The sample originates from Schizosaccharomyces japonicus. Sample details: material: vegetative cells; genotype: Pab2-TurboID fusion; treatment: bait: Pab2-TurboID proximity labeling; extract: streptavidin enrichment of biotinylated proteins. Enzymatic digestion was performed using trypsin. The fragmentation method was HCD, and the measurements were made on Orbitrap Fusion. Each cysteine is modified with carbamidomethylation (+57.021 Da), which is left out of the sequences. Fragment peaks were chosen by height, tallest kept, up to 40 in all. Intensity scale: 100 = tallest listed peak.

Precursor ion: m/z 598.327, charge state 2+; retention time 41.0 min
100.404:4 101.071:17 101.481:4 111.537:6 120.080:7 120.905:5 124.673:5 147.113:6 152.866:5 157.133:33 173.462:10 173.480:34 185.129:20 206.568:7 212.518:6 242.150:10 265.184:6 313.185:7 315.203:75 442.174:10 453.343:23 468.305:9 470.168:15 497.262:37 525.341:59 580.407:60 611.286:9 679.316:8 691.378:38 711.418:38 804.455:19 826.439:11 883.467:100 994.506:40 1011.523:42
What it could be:
- ALQGDWPLPAK, 99%
Mods: none
Molecular formula: C56H86N14O15
Calculated monoisotopic mass: 1194.6397 Da
Share of listed intensity explained: 63%
Bonds covered: 7 of 10
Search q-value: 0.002
Protein's organism: Schizosaccharomyces japonicus
Specificity: one end was not made by the enzyme
Fragment matches:
- 883.467: y8
- 315.203: y3
- 525.341: y5
- 1011.523: y9
- 994.506: y9-NH3
- 711.418: y6
- 497.262: y9-H2O^2+
- 157.133: a2
- 185.129: b2
- 101.071: imm(Q)
- 826.439: y7
- 242.150: internal-LQ
- 313.185: b3
- 147.113: y1